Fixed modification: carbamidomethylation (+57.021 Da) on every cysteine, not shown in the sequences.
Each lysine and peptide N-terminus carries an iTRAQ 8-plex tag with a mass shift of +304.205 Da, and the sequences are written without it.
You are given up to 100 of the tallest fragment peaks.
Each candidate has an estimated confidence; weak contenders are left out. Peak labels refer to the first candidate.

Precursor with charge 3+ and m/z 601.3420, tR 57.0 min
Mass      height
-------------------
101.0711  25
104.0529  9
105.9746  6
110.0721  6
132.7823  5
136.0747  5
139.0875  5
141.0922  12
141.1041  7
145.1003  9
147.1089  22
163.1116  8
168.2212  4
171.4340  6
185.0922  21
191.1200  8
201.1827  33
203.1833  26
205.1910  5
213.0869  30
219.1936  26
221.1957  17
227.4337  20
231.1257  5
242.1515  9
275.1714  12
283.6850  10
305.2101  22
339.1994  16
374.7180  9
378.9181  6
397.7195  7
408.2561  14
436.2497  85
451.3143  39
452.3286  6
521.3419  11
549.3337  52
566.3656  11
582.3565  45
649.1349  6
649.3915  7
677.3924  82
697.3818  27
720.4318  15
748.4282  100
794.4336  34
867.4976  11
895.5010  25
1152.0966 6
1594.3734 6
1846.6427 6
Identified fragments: 451.3143 -> y1, 582.3565 -> y2, 697.3818 -> y3, 794.4336 -> y4, 397.7195 -> y4++, 436.2497 -> b1, 549.3337 -> b2, 677.3924 -> b3, 748.4282 -> b4, 895.5010 -> b5, 408.2561 -> a1, 521.3419 -> a2, 649.3915 -> a3, 720.4318 -> a4, 867.4976 -> a5, 185.0922 -> int. PD-CO, 213.0869 -> int. PD, 101.0711 -> Imm-Q, 104.0529 -> Imm-M, 305.2101 -> tag ion
Peptide: MLQAFLPDMK (prob. 0.99)
Monoisotopic mass: 1801.0092 Da; Intensity explained: 66%; Order not fixed by the main ion series: none

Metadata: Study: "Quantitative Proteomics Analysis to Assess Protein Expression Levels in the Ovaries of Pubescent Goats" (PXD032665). The sample was taken from Capra hircus. Sample details: strain: Anhui white goat; material: ovary; itraq mix: prepubertal and pubertal ovaries. enzyme=trypsin. Source instrument: Q Exactive HF.